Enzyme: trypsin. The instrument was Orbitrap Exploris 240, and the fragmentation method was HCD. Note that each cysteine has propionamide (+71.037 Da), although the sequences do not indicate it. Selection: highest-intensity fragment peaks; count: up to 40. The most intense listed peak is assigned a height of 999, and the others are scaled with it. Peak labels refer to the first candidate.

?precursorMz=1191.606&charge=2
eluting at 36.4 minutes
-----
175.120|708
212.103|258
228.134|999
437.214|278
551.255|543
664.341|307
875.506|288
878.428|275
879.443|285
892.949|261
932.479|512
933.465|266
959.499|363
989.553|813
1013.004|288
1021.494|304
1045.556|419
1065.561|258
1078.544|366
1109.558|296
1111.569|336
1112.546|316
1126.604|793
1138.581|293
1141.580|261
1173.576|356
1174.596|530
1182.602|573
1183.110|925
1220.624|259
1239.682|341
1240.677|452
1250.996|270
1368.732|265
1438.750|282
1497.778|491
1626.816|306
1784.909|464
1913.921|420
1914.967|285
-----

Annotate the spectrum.
y1 = 175.120; y7 = 875.506; y8 = 989.553; y9 = 1126.604; y10 = 1239.682; y11 = 1368.732; y12 = 1497.778; y13 = 1626.816; y15 = 1784.909; y15++ = 892.949; y16 = 1913.921; y17++ = 1021.494; b2 = 228.134; precursor-H2O++ = 1182.602; precursor-NH3++ = 1183.110; y10 isotope = 1240.677

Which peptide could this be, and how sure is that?
LNLQEGTEEELHNAFQQLLR (very high, 99%)

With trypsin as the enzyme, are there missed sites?
Missed sites: 0.

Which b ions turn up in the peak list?
b2.